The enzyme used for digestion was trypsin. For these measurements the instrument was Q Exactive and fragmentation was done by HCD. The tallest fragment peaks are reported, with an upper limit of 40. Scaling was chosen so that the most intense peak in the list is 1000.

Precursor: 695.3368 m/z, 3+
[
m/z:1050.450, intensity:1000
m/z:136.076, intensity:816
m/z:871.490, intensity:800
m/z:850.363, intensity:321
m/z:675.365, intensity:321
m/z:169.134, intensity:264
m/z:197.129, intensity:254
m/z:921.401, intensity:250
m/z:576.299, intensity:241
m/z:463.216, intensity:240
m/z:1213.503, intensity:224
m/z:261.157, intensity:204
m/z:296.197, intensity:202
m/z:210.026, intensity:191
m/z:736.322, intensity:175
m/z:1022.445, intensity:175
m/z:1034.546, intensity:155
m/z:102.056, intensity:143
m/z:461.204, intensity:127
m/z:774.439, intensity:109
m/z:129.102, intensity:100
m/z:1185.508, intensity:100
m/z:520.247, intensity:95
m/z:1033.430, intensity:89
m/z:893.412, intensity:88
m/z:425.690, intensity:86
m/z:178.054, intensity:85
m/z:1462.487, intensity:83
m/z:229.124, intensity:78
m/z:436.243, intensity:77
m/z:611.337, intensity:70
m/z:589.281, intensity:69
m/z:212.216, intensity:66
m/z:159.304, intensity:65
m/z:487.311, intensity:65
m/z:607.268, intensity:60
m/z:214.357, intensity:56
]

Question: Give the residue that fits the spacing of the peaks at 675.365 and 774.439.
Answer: Subtraction gives 99.074, which matches the residue mass of valine (V) (99.068).

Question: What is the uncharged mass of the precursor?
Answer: From (m/z − 1.00728) × 3 we get 2082.989 Da.

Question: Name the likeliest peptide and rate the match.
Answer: RFSESENAEYPVVISDNK
Conf.: near certain

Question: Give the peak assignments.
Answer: y2 = 261.16 | y4 = 463.22 | y5 = 576.30 | y6 = 675.37 | y7 = 774.44 | y8 = 871.49 | y8²⁺ = 436.24 | y9 = 1034.55 | b4 = 520.25 | b6 = 736.32 | b7 = 850.36 | b7²⁺ = 425.69 | b8 = 921.40 | b8²⁺ = 461.20 | b9 = 1050.45 | b10 = 1213.50 | b10²⁺ = 607.27 | y1-H2O = 129.10 | b5-H2O = 589.28 | b9-NH3 = 1033.43 | a8 = 893.41 | a9 = 1022.45 | a10 = 1185.51 | internal-PV-CO = 169.13 | internal-PV = 197.13 | internal-PVV = 296.20 | internal-PVVISD = 611.34 | Imm-E = 102.06 | Imm-Y = 136.08